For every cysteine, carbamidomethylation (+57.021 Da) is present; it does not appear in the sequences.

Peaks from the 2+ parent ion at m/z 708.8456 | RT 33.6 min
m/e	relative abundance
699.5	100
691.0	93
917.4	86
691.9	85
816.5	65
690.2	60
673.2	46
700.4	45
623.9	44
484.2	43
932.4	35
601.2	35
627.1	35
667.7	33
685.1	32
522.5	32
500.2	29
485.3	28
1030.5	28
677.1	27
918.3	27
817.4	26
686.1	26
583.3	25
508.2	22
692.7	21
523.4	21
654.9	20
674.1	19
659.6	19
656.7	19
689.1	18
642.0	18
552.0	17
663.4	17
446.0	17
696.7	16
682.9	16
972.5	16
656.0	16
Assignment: AVSEITPEEAAGDK, probability 90%
Theoretical neutral mass: 1415.6780 Da
Precursor error: -1.0 ppm
Matched intensity: 34%
Backbone bonds with an ion: 4 of 13
Observed mass: 1415.677 Da
Annotated peaks: 500.2 [b5+], 583.3 [b6-H2O+], 601.2 [b6+], 623.9 [y12++], 699.5 [prec-H2O++], 816.5 [y8+], 817.4 [y8+ isotope], 917.4 [y9+], 918.3 [y9+ isotope], 1030.5 [y10+]

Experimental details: Protein digestion was performed with trypsin. The fragmentation method was CID. Fragment m/z values are accurate only to about 0.5.